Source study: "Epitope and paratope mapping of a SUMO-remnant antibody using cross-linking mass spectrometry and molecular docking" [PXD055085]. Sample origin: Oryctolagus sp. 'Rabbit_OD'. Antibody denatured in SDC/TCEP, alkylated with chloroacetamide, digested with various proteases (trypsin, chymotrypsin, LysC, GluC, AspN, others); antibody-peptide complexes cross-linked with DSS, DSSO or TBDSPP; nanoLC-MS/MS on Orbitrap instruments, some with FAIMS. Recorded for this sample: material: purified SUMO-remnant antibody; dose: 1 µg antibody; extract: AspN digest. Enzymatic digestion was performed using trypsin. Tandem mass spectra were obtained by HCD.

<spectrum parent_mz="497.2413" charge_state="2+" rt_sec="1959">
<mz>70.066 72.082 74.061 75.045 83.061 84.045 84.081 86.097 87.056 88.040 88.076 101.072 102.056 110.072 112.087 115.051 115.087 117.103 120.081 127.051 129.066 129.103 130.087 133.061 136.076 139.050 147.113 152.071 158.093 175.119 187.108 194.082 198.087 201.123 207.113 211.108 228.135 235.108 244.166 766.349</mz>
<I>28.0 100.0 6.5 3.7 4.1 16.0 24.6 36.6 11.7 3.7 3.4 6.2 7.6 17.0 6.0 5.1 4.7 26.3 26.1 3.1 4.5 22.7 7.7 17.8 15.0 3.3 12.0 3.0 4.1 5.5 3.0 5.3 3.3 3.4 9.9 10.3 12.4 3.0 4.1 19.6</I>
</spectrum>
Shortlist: unknown